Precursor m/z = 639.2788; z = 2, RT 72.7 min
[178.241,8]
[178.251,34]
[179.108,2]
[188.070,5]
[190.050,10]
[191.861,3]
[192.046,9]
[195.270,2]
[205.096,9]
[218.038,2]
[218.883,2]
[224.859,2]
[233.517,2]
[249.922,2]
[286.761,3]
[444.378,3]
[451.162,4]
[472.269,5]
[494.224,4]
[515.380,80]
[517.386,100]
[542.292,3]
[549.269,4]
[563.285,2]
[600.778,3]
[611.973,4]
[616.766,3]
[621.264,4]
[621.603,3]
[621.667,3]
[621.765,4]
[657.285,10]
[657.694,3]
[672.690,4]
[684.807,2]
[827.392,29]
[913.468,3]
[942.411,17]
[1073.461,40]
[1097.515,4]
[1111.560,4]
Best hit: KSYDYGIDMW (99%)
Mods: none
Formula: C59H80N12O18S
Calculated mass: 1276.5434 Da
Error: -0.3 ppm
Cleavages seen: 5 of 9
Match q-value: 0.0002
Protein: Serine/threonine-protein kinase PRP4 homolog (PRP4K, Q13523)
Protein's organism: Homo sapiens
Order not fixed by the main ion series: K1-D4, G6-I7
Labelled peaks:
[178.241,8] unknown
[178.251,34] unknown
[179.108,2] unknown
[188.070,5] unknown
[190.050,10] unknown
[191.861,3] unknown
[192.046,9] unknown
[195.270,2] unknown
[205.096,9] y1
[218.038,2] unknown
[218.883,2] unknown
[224.859,2] unknown
[233.517,2] unknown
[249.922,2] unknown
[286.761,3] unknown
[444.378,3] unknown
[451.162,4] y3
[472.269,5] unknown
[494.224,4] b4
[515.380,80] unknown
[517.386,100] unknown
[542.292,3] unknown
[549.269,4] unknown
[563.285,2] unknown
[600.778,3] unknown
[611.973,4] unknown
[616.766,3] unknown
[621.264,4] y5
[621.603,3] unknown
[621.667,3] unknown
[621.765,4] unknown
[657.285,10] b5
[657.694,3] unknown
[672.690,4] unknown
[684.807,2] unknown
[827.392,29] b7
[913.468,3] unknown
[942.411,17] b8
[1073.461,40] b9
[1097.515,4] unknown
[1111.560,4] unknown

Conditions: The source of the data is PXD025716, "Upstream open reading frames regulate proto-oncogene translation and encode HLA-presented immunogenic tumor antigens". The sample derives from Homo sapiens. Sample details: material: CD34-enriched hematopoietic progenitor cells from mobilized blood; clinical group: benign (no hematological malignancy); extract: HLA class I peptides (W6/32 immunoaffinity); method: nano-LC-MS/MS, Orbitrap Fusion Lumos, CID, positive. The peptides under study were measured in the absence of a protease digestion step. Fragmentation = CID.